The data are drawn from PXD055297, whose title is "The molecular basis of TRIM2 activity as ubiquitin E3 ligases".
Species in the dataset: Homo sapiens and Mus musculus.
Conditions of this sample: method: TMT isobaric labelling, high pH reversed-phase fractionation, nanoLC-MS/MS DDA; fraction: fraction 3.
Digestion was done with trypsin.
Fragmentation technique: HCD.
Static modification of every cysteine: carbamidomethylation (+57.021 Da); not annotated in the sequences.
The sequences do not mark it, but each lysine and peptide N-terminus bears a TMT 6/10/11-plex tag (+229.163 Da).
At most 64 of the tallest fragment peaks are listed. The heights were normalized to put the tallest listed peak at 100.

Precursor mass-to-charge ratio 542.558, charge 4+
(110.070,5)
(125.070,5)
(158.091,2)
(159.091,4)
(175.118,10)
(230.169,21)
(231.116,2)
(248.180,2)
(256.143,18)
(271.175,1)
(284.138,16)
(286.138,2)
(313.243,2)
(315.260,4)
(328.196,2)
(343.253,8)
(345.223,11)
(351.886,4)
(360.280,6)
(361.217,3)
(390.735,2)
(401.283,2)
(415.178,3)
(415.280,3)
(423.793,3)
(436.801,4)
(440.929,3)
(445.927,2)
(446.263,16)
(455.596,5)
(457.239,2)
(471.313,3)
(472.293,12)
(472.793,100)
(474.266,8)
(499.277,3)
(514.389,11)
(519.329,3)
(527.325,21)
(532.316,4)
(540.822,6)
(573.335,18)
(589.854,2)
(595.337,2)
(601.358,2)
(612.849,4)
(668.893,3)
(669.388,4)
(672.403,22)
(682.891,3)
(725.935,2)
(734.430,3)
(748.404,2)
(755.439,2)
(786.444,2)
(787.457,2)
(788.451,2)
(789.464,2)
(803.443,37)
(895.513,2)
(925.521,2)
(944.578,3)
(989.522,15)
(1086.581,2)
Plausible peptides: {"LKEDHPWMVVEGIR": "very strong, 99%"}
Chemical formula: C93[13C]8H161N23[15N]2O25S; Calculated monoisotopic mass: 2166.2025 Da; Cleavages seen: 11 of 13; Protein match: Fibronectin type III and SPRY domain-containing protein 1 (Fsd1, Q7TPM6); Residues: 213-226; Species: Mus musculus; Precursor neutral mass: 2166.203 Da
Peak assignments: {"110.070": "H immonium", "158.091": "y1-NH3", "159.091": "W immonium", "175.118": "y1", "230.169": "intact tag", "231.116": "internal-MV", "256.143": "internal-PW-CO", "271.175": "y2-NH3", "284.138": "internal-PW", "286.138": "internal-VEG", "315.260": "a1", "328.196": "y3-NH3", "343.253": "b1", "345.223": "y3", "361.217": "b5 3+", "415.178": "internal-PWM", "415.280": "b3 2+", "455.596": "b7 3+", "457.239": "y4-NH3", "472.793": "b4 2+", "474.266": "y4", "499.277": "b8 3+", "532.316": "b5-H2O 2+", "573.335": "y5", "589.854": "b6 2+", "672.403": "y6", "682.891": "b7 2+", "748.404": "b8 2+", "803.443": "y7", "944.578": "b4", "989.522": "y8", "1086.581": "y9"}